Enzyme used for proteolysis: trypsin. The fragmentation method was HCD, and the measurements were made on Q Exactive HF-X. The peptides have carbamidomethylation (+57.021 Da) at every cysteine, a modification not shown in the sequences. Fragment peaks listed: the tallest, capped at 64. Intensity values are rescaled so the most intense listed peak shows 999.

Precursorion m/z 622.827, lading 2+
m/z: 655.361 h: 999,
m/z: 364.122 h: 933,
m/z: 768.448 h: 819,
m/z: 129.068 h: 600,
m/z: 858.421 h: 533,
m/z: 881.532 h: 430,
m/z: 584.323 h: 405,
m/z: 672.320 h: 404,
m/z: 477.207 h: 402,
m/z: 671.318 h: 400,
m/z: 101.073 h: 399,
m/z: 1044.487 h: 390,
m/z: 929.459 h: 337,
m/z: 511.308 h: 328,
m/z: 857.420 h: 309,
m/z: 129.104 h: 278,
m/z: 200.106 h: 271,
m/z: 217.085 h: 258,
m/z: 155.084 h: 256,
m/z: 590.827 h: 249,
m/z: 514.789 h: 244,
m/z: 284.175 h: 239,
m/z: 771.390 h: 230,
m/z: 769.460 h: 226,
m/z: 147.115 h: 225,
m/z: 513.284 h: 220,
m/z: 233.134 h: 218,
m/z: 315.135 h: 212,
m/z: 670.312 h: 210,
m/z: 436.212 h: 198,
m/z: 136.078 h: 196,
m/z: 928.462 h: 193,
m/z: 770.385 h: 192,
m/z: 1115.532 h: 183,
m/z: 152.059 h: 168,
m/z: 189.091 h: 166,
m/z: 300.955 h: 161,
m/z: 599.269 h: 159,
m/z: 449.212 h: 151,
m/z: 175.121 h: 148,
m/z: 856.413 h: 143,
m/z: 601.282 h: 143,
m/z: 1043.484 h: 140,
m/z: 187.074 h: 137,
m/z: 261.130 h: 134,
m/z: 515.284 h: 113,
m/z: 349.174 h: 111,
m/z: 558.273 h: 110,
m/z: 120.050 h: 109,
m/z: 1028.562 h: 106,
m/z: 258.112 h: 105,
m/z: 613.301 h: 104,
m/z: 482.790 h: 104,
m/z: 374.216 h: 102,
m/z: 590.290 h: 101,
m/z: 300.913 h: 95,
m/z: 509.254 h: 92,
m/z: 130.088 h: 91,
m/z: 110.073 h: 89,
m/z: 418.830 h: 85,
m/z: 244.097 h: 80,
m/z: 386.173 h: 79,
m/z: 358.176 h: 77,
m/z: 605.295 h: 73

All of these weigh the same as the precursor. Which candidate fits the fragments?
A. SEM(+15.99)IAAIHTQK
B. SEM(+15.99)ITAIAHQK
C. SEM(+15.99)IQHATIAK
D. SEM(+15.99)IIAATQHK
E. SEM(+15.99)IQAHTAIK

Selected: D, SEM(+15.99)IIAATQHK. b and y ions that find a matching peak: 9 for A, 8 for B, 8 for C, 13 for D and 8 for E.

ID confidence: 99%
Interpreted peaks: 147.115 (y1) | 284.175 (y2) | 513.284 (y4) | 584.323 (y5) | 655.361 (y6) | 768.448 (y7) | 881.532 (y8) | 1028.562 (y9) | 514.789 (y9++) | 217.085 (b2) | 364.122 (b3) | 477.207 (b4) | 590.290 (b5) | 129.104 (y1-H2O) | 130.088 (y1-NH3) | 482.790 (y9-CH4SO++) | 189.091 (a2) | 449.212 (a4) | 590.827 (prec-CH4SO++) | 374.216 (M(+15.99)II internal) | 101.073 (Imm-Q) | 110.073 (Imm-H)